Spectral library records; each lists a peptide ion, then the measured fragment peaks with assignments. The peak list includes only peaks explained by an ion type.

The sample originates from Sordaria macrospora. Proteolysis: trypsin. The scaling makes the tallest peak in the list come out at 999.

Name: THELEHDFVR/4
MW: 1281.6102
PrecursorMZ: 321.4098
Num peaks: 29
102.053 142 imm(E)
110.071 999 imm(H)
112.087 27 imm(R-NH3)
120.081 394 imm(F)
158.093 95 y1-NH3
175.119 722 y1
211.119 27 a2
221.103 514 b2-H2O
235.107 63 int. DF-CO
239.113 371 b2
249.097 283 int. HE-H2O
253.094 65 int. HD
257.160 58 y2-NH3
263.103 29 int. DF
267.109 126 int. HE
274.187 406 y2
337.175 150 y5++
350.144 136 b3-H2O
368.157 240 b3
421.254 558 y3
422.684 46 b7-H2O++
463.228 23 b4-H2O
481.238 24 b4
509.233 91 int. HELE
519.259 27 y4-NH3
536.282 882 y4
592.271 30 b5-H2O
673.333 47 y5
784.374 139 y6-H2O
Match probability: 99%

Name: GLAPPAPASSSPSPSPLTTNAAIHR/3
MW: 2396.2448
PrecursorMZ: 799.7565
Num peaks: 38
169.098 56 int. AP
171.113 145 b2
175.119 106 y1
183.149 74 int. PL-CO
185.092 84 int. SP
195.113 34 int. PP
197.130 39 int. LT-H2O
211.145 55 int. PL
215.139 17 int. LT
224.139 26 b3-H2O
238.119 10 int. PAS-H2O
242.150 78 b3
256.130 14 int. PAS
266.150 224 int. APP
312.178 152 y2
337.187 64 int. APPA
395.228 16 int. PSPL
425.264 59 y3
434.239 45 int. PPAPA
442.243 17 y8++
479.295 24 a6
496.299 116 y4
507.288 111 b6
521.271 14 int. PPAPAS
538.307 25 y10-H2O++
567.338 127 y5
681.380 165 y6
782.427 317 y7
865.465 15 y8-H2O
883.472 628 y8
937.484 34 y19-NH3++
996.560 157 y9
1030.033 21 y21++
1093.614 999 y10
1180.640 104 y11
1277.697 247 y12
1461.774 210 y14
1890.962 429 y19
Match probability: 99%

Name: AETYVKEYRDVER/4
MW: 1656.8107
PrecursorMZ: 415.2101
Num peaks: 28
136.076 259 imm(Y)
173.092 284 a2
175.119 184 y1
201.087 106 b2
203.103 30 int. ET-CO
213.087 48 int. ET-H2O
228.170 18 int. VK
231.097 23 int. ET
237.123 415 int. TY-CO
265.118 117 int. TY
304.159 13 y2
398.544 12 y9+++
403.228 92 y3
518.254 22 y4
529.596 10 y12+++
588.803 49 y9-NH3++
670.335 11 y10-NH3++
729.371 37 y11++
820.392 31 y6-NH3
837.421 434 y6
948.449 23 y7-H2O
949.434 31 y7-NH3
966.463 273 y7
1094.556 839 y8
1193.625 999 y9
1356.690 620 y10
1457.735 198 y11
1568.767 410 y12-H2O
Match probability: 99%

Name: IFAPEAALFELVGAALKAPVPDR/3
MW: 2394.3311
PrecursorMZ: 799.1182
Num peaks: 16
175.119 126 y1
199.109 145 int. PE-CO
227.102 456 int. PE
233.164 941 a2
261.160 999 b2
298.140 554 int. APE
332.198 105 b3
369.176 214 int. APEA
583.318 387 y5
654.350 440 y6
782.451 259 y7
966.577 128 y9
1094.629 730 y11
1193.683 189 y12
1306.792 248 y13
1582.907 142 y15
Match probability: 99%

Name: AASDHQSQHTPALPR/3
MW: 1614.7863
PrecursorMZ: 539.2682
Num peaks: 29
112.086 16 imm(R-NH3)
115.087 148 a2
143.081 112 b2
158.092 16 y1-NH3
169.097 32 int. PA
175.119 60 y1
225.097 167 int. DH-CO
239.113 18 int. HT
253.094 19 int. DH
255.145 89 y2-NH3
266.124 16 int. HQ
272.172 68 y2
282.180 10 int. PAL
340.126 20 int. SDH
385.256 21 y3
387.225 14 y7-H2O++
454.204 33 int. SQHT
456.293 80 y4
481.707 51 b9++
533.597 90 precursor-NH3+++
553.346 999 y5
610.259 27 b6
627.826 13 y11-NH3++
654.395 115 y6
774.430 15 y7-NH3
791.451 33 y7
807.339 43 b8-H2O
825.348 160 b8
1116.581 26 y10-H2O
Match probability: 99%

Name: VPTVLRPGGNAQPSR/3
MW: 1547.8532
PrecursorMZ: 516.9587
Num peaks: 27
169.134 71 a2
171.113 81 int. PT-CO
173.128 26 int. TV-CO
175.119 36 y1
181.097 30 int. PT-H2O
197.128 53 b2
199.108 65 int. PT
201.124 21 int. TV
280.165 24 b3-H2O
298.176 29 b3
342.176 30 y3-NH3
359.204 88 y3
442.223 11 y9++
470.308 14 int. TVLR
483.935 75 y14+++
487.265 15 y4
520.274 24 y10++
558.299 13 y5
567.358 11 int. PTVLR
883.436 128 y9
1152.622 220 y11
1234.663 12 y12-NH3
1251.689 471 y12
1334.727 69 y13-H2O
1352.739 999 y13
1431.788 38 y14-H2O
1449.790 385 y14
Match probability: 99%